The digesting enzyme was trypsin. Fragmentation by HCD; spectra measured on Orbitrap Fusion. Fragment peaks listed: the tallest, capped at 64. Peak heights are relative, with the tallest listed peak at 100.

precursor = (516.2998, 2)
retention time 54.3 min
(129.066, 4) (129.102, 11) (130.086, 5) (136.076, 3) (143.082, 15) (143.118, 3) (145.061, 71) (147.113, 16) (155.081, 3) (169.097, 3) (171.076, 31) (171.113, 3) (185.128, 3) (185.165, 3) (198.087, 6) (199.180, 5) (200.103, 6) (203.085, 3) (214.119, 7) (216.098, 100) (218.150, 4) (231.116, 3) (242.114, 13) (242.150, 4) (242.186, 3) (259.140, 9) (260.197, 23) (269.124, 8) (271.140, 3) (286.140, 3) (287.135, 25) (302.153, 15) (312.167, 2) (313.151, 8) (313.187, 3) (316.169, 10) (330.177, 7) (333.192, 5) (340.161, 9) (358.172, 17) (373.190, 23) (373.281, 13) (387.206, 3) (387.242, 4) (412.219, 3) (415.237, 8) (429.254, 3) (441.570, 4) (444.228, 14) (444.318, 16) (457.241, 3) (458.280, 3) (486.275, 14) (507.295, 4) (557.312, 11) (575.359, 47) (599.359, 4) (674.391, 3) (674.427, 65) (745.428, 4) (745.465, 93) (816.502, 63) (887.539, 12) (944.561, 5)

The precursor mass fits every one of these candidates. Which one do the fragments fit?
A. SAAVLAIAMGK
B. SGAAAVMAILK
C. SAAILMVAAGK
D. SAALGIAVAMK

Answer: B
The b and y ion matches total 2 for A, 15 for B, 2 for C and 2 for D.

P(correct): 99%
Interpreted peaks: 216.098 b3+, 745.465 y7+, 145.061 b2+, 674.427 y6+, 816.502 y8+, 575.359 y5+, 287.135 b4+, 373.190 internal AAVM, 260.197 y2+, 358.172 b5+, 444.318 y4+, 147.113 y1+, 143.082 internal AA, 302.153 internal AVM, 373.281 y3+, 887.539 y9+, 129.102 y1-H2O+, 316.169 internal MAI, 340.161 b5-H2O+, 259.140 a4+, 269.124 b4-H2O+, 415.237 internal VMAI, 214.119 internal AAA, 330.177 a5+, 198.087 b3-H2O+, 200.103 internal GAA, 130.086 y1-NH3+, 944.561 y10+, 507.295 precursor-H2O++, 129.066 internal GA, 242.150 internal AAV, 457.241 b6+, 242.186 y2-H2O+, 171.113 internal AV, 313.187 internal AAAV, 429.254 internal MAIL, 203.085 internal MA, 271.140 internal GAAA, 143.118 internal AV-CO, 185.128 internal AI, 231.116 internal VM